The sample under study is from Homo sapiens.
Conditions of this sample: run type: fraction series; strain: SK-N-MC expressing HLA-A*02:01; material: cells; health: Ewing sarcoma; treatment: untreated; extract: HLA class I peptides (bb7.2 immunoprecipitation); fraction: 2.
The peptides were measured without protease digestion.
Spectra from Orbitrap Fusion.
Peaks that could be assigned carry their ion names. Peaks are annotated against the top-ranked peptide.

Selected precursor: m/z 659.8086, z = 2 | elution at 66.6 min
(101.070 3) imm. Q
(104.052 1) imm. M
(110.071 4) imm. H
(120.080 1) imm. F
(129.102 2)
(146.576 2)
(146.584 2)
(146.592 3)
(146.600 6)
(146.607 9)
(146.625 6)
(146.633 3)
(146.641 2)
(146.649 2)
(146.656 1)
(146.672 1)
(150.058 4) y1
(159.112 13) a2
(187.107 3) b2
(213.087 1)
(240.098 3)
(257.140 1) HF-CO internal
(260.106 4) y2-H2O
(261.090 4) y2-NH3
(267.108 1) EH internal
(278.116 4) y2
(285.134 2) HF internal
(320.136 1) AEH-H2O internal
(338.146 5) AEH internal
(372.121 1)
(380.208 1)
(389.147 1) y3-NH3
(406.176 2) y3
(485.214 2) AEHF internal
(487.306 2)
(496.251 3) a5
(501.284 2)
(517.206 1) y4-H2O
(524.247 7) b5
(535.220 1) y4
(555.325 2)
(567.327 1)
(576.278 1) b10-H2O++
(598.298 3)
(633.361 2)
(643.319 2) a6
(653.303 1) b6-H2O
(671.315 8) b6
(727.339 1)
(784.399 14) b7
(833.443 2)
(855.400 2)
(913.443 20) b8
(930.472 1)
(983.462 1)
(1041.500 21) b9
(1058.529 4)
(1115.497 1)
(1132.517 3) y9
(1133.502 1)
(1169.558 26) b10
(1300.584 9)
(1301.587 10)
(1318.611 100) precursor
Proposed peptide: SVAEHFLEQQM (confidence 99%)
PTMs: none; Theoretical neutral mass: 1317.6023 Da; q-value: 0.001; Order taken from the database: S1-V2, A3-H5